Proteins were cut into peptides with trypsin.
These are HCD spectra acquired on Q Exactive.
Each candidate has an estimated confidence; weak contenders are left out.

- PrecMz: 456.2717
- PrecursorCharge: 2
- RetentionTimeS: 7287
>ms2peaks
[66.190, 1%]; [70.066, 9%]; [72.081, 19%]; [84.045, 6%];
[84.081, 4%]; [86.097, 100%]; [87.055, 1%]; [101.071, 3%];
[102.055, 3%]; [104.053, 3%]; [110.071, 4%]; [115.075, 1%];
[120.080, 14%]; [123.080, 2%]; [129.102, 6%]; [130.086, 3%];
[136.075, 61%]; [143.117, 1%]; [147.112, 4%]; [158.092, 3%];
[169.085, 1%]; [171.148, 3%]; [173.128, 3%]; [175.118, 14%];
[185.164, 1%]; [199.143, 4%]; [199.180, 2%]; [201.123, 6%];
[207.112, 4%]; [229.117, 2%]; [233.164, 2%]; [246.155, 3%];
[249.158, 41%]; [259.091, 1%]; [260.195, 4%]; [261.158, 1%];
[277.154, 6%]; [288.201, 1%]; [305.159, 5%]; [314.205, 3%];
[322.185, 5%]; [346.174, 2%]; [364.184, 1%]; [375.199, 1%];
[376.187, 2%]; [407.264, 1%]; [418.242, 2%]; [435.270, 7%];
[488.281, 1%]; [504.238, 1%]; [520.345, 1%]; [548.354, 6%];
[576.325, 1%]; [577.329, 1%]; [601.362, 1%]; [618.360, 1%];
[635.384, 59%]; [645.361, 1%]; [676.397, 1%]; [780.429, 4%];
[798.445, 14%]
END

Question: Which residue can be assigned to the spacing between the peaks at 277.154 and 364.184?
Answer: Gap of 87.030 observed, consistent with residue mass 87.032 for serine (S).

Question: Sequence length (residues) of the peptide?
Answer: Length: 7 residues.

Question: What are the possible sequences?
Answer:
1. LYSLLFR (prob. 0.99)

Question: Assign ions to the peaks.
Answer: y1 (175.118), y2 (322.185), y3 (435.270), y4 (548.354), y5 (635.384), y6 (798.445), b2 (277.154), b3 (364.184), y1-NH3 (158.092), y2-NH3 (305.159), y3-NH3 (418.242), y5-NH3 (618.360), y6-H2O (780.429), b3-H2O (346.174), a2 (249.158), internal SL-CO (173.128), internal SL (201.123), internal LF-CO (233.164), internal LF (261.158), internal SLL (314.205), immonium L/I (86.097), immonium F (120.080), immonium Y (136.075)

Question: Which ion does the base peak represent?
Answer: The ion immonium L/I gives the peak at m/z 86.097; it corresponds to the immonium ion of leucine or isoleucine.

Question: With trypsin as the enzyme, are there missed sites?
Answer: Missed cleavages: none.